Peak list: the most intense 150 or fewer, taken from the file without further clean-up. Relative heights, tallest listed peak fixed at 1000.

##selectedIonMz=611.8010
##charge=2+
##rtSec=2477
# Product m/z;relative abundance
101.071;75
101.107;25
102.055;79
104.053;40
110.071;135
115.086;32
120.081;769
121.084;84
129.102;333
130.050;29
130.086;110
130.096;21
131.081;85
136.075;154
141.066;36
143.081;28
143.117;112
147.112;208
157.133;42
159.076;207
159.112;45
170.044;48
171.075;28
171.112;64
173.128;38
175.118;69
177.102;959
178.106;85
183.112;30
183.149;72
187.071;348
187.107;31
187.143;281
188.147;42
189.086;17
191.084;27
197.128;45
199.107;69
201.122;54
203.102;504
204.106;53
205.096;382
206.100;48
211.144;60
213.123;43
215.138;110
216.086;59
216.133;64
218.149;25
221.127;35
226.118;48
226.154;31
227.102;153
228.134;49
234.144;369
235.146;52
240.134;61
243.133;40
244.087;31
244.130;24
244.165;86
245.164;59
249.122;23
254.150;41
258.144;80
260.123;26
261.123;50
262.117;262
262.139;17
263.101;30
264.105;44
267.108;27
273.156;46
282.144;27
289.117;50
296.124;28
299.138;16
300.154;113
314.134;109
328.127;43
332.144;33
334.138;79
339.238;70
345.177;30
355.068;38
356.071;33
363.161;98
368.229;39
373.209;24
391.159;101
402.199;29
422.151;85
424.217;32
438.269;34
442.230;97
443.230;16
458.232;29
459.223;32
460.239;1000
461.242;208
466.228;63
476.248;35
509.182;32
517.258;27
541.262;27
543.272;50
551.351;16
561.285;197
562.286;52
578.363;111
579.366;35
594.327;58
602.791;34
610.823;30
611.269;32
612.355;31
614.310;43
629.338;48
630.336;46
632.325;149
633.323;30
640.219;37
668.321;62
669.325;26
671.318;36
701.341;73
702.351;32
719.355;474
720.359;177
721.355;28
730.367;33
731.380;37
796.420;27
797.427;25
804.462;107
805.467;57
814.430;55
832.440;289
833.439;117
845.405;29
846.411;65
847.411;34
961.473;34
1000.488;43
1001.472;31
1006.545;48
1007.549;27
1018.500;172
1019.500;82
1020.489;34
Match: GFGELSATPESK
Estimated probability: 99%
Molecular formula: C53H83N13O20
Monoisotopic mass: 1221.5877 Da
Precursor mass error: -0.2 ppm
Intensity explained: 65%
Bonds covered: 9 of 11
Protein match: Trifunctional enzyme subunit alpha, mitochondrial (Mtpalpha, Q9V397)
Location: 338-349
Neutral mass: 1221.587 Da
Residues whose order the peaks leave open: G1-F2, P9-E10
Peak identities:
101.11: imm(K)
102.06: imm(E)
120.08: imm(F)
121.08: imm(F) M+1
129.10: y1-H2O
130.09: y1-NH3
131.08: int. SA-CO
141.07: int. SA-H2O
147.11: y1
159.08: int. SA
171.11: int. TP-CO
173.13: int. LS-CO
177.10: a2
178.11: a2 M+1
183.11: int. LS-H2O
187.07: int. GE
199.11: int. TP
201.12: int. LS
205.10: b2
206.10: b2 M+1
215.14: int. EL-CO
216.13: y2-H2O
227.10: int. PE
234.14: y2
235.15: y2 M+1
243.13: int. EL
260.12: int. SAT
262.12: b3
282.14: int. GEL-H2O
296.12: int. PES-H2O
300.15: int. GEL
314.13: int. PES
334.14: int. FGE
345.18: y3-H2O
373.21: int. LSAT
391.16: b4
442.23: y4-H2O
443.23: y4-H2O M+1
460.24: y4
461.24: y4 M+1
543.27: y5-H2O
561.29: y5
562.29: y5 M+1
602.79: precursor-H2O^2+
614.31: y6-H2O
632.33: y6
633.32: y6 M+1
701.34: y7-H2O
702.35: y7-H2O M+1
719.36: y7
720.36: y7 M+1
814.43: y8-H2O
832.44: y8
833.44: y8 M+1
961.47: y9
1000.49: y10-H2O
1001.47: y10-NH3
1018.50: y10
1019.50: y10 M+1

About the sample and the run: The material is from Drosophila melanogaster. The digestion used trypsin. Spectra were recorded on Q Exactive using HCD fragmentation.